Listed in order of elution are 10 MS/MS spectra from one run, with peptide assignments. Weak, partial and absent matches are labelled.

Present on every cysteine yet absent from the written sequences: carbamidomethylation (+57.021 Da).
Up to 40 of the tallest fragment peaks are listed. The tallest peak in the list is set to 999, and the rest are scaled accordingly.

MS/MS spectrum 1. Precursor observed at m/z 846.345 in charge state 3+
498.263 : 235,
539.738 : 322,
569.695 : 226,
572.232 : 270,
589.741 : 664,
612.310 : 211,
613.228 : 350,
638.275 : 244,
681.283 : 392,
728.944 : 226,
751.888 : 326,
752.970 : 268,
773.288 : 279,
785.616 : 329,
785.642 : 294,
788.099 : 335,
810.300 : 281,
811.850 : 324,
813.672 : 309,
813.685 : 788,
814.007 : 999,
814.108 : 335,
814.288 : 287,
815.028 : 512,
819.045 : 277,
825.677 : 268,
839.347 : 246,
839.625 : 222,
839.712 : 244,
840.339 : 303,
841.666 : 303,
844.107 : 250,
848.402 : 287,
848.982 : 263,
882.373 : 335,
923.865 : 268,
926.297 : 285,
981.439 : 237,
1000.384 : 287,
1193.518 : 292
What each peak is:
638.275,y10^2+
882.373,y14^2+
681.283,b12^2+
981.439,y8-H3PO4
813.685,precursor-H3PO4^3+
840.339,precursor-H2O^3+
Best candidate: (-17.03)-QHSGDHENLM(+15.99)NVPS(+79.97)DKEMFSR
Est. probability: 0.30
Runners-up: (-17.03)-QHSGDHENLM(+15.99)NVPSDKEMFS(+79.97)R [0.25]
The fragments leave the site open.

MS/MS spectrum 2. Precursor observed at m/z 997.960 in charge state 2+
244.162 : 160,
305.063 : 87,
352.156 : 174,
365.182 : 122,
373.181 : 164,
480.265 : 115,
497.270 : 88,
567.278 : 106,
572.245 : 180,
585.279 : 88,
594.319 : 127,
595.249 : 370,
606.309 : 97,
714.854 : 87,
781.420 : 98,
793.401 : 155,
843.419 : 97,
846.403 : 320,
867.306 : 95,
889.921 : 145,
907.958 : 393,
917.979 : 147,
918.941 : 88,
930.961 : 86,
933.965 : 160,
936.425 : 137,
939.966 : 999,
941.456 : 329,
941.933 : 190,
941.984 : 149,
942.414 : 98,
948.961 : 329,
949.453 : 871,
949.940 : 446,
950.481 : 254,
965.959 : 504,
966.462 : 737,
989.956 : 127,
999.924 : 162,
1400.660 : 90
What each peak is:
244.162,y2
595.249,y5
889.921,y15^2+
373.181,b3
567.278,b5
781.420,b7
1400.660,b12
497.270,y5-H3PO4
948.961,precursor-H3PO4^2+
965.959,precursor-CH4SO^2+
966.462,precursor-CH4SO^2+ isotope
Best candidate: SERPPTILM(+15.99)TEEPSS(+79.97)PK
Est. probability: 0.70
Runners-up: SERPPTILM(+15.99)TEEPS(+79.97)SPK [0.20]
The fragments leave the site open.

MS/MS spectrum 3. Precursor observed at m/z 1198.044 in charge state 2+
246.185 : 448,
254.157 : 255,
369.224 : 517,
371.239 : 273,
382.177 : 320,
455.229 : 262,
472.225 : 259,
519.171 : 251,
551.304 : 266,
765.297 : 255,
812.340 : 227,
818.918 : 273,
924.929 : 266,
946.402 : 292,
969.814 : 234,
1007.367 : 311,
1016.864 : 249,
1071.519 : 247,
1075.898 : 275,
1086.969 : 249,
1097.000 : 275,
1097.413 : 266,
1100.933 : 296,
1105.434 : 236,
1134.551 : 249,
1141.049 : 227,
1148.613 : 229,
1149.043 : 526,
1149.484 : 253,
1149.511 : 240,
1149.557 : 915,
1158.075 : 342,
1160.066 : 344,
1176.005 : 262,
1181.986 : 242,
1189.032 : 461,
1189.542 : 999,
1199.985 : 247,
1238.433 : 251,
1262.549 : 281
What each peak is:
369.224,y3
254.157,b2
455.229,b5
946.402,b9
1262.549,y12-NH3
1149.043,precursor-H3PO4^2+
1189.032,precursor-H2O^2+
1189.542,precursor-NH3^2+
Best candidate: RPGGSS(+79.97)PLNAVPCEGPPGSEPPR
Est. probability: 0.45
Runners-up: RPGGS(+79.97)SPLNAVPCEGPPGSEPPR [0.10]
The fragments leave the site open.

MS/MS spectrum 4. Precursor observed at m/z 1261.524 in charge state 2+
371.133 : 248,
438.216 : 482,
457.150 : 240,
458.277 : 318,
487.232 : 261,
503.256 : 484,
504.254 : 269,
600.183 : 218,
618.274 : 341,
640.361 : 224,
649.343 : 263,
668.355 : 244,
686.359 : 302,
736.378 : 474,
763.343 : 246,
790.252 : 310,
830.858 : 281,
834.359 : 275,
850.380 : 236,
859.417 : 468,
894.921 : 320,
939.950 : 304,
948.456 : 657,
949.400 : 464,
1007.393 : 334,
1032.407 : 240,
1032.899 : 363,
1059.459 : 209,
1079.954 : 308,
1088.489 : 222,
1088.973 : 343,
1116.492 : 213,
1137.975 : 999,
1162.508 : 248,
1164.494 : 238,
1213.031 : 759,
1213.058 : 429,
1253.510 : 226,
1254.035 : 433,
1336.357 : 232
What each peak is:
503.256,y4
618.274,y5
859.417,y7
1032.407,y17^2+
1088.973,y18^2+
834.359,b7
1059.459,b9
1079.954,y18-H2O^2+
1088.489,y19-H3PO4^2+
649.343,b6-H2O
736.378,b7-H3PO4
Best candidate: TFPLAHS(+79.97)PQAECEDQLDAQER
Est. probability: 0.90

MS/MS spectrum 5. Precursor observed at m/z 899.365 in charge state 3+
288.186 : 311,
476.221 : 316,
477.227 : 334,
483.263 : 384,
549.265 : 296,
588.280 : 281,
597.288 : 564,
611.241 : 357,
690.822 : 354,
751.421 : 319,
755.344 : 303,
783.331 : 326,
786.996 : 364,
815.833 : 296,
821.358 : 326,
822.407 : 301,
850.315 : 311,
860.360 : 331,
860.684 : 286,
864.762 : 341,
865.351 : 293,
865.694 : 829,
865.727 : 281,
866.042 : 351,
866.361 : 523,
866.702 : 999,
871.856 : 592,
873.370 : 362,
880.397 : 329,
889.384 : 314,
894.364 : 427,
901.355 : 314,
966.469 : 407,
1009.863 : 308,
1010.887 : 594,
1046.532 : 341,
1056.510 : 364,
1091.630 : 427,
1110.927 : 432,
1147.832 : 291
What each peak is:
1056.510,y10
597.288,y11^2+
1110.927,y20^2+
476.221,b4
821.358,b7
1009.863,b18^2+
588.280,y11-H2O^2+
889.384,y17-H3PO4^2+
866.702,precursor-H3PO4^3+
Best candidate: (-17.03)-QVQHEEST(+79.97)EGEADHSGYAGELGFR
Est. probability: 0.30
Runners-up: (-17.03)-QVQHEES(+79.97)TEGEADHSGYAGELGFR [0.20]; (-17.03)-QVQHEESTEGEADHS(+79.97)GYAGELGFR [0.05]
The fragments leave the site open.

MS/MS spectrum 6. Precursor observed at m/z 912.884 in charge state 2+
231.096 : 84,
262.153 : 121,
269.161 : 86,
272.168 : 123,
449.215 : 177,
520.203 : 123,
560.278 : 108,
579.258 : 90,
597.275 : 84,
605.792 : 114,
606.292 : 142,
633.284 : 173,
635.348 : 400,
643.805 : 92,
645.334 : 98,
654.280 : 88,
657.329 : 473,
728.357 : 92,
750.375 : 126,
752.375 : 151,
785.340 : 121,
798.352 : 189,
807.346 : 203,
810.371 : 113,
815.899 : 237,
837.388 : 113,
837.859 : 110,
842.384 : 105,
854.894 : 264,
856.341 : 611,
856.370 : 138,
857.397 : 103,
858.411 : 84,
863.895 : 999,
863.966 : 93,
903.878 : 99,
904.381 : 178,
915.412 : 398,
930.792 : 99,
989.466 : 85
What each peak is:
272.168,y2
635.348,y5
750.375,y6
856.341,y15^2+
633.284,b6
807.346,y15-H3PO4^2+
863.895,precursor-H3PO4^2+
903.878,precursor-H2O^2+
520.203,int PGSYD
904.381,precursor-H2O^2+ isotope
Best candidate: LPGSYDS(+79.97)TSSDSLYPR
Est. probability: 0.50
Runners-up: LPGSYDSTS(+79.97)SDSLYPR [0.15]; LPGSYDSTSS(+79.97)DSLYPR [0.10]; LPGSYDST(+79.97)SSDSLYPR [0.10]
The fragments leave the site open.

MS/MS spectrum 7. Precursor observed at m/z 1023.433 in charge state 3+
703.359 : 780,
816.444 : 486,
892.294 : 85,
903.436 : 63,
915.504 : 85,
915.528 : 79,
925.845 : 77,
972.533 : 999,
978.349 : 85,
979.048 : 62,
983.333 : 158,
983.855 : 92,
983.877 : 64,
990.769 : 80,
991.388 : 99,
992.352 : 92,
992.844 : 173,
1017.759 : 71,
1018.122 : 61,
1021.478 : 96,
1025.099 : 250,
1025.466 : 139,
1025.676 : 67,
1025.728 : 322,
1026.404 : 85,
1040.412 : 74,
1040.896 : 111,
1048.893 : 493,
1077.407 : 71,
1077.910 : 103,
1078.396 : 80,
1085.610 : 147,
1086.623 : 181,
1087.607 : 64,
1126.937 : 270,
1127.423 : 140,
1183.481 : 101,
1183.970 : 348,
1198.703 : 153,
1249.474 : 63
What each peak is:
703.359,y7
816.444,y8
915.504,y9
972.533,y10
1085.610,y11
1198.703,y12
892.294,b16^2+
992.352,b18^2+
1048.893,b19^2+
1077.407,b20^2+
1126.937,b21^2+
1183.481,b22^2+
983.333,b18-H2O^2+
983.855,b18-NH3^2+
990.769,precursor-H3PO4^3+
1017.759,precursor-NH3^3+
1077.910,b20^2+ isotope
Best candidate: TSDDT(+79.97)PNHGCEDASDTSLLGVLPASEATK
Est. probability: 0.45
Runners-up: TSDDTPNHGCEDAS(+79.97)DTSLLGVLPASEATK [0.15]; TS(+79.97)DDTPNHGCEDASDTSLLGVLPASEATK [0.10]; T(+79.97)SDDTPNHGCEDASDTSLLGVLPASEATK [0.10]
The fragments leave the site open.

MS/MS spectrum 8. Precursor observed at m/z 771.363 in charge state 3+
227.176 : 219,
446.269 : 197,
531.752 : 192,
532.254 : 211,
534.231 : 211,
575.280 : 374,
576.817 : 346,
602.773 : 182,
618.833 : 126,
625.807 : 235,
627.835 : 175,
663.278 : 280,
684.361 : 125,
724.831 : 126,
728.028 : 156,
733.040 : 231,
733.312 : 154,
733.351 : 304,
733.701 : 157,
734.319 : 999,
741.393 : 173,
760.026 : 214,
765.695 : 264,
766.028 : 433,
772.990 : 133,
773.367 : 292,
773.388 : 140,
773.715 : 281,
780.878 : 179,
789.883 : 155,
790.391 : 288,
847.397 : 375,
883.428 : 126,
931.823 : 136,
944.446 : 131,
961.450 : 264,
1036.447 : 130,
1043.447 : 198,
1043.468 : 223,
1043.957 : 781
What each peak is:
534.231,y4
663.278,y5
734.319,y6
847.397,y7
961.450,y8
531.752,y9^2+
1043.468,y17^2+
227.176,b2
575.280,b9^2+
625.807,b10^2+
733.351,b12^2+
789.883,b13^2+
576.817,b10-H3PO4^2+
684.361,b12-H3PO4^2+
724.831,b12-NH3^2+
780.878,b13-H2O^2+
765.695,precursor-NH3^3+
532.254,y9^2+ isotope
766.028,precursor-NH3^3+ isotope
790.391,b13^2+ isotope
Best candidate: LLEERIS(+79.97)DLTTNLAEEEEK
Est. probability: 0.80
Runners-up: LLEERISDLT(+79.97)TNLAEEEEK [0.10]
The fragments leave the site open.

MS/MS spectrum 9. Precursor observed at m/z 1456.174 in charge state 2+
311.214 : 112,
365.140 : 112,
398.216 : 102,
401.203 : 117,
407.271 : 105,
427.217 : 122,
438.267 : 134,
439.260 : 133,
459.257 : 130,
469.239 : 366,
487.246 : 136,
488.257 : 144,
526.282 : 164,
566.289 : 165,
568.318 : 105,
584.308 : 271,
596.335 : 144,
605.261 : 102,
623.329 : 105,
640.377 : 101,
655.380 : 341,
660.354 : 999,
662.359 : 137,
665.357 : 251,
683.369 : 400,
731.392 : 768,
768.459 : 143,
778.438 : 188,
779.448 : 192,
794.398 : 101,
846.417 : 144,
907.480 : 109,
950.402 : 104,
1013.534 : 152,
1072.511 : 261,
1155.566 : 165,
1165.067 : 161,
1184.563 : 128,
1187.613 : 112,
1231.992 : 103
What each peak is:
660.354,y6
731.392,y7
846.417,y8
1072.511,y10
950.402,y17^2+
487.246,b6
584.308,b7
683.369,b8
469.239,b6-H2O
566.289,b7-H2O
665.357,b8-H2O
778.438,b9-H2O
907.480,b10-H2O
459.257,a6
401.203,int GETI
427.217,int IESP
526.282,int PVIES
Best candidate: SLGTGAPVIESPYGETIS(+79.97)PEDAPESISK
Est. probability: 0.80

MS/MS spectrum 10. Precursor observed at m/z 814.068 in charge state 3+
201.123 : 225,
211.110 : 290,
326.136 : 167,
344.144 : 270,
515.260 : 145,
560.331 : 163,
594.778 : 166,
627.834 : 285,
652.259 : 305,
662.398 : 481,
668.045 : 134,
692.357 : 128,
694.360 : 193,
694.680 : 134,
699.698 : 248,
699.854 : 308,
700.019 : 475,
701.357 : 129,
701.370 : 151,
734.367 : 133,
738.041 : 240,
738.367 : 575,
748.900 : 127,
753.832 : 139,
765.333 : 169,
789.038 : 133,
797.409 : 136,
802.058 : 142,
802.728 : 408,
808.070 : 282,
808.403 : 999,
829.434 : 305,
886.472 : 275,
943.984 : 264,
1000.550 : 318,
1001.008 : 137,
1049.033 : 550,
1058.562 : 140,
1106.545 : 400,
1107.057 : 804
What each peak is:
829.434,y13^2+
1049.033,y17^2+
699.698,y17^3+
1106.545,y18^2+
738.041,y18^3+
344.144,b3
211.110,b2-H2O
326.136,b3-H2O
652.259,b6-H2O
765.333,b7-H2O
201.123,a2
808.070,precursor-H2O^3+
808.403,precursor-NH3^3+
Best candidate: EVDPNDLYIVEPLKFS(+79.97)PEKK
Est. probability: 0.35
Runners-up: EVDPNDLY(+79.97)IVEPLKFSPEKK [0.25]
The fragments leave the site open.

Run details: organism=Homo sapiens. Digestion of the proteins employed trypsin. The experiment used autoflex as its mass spectrometer.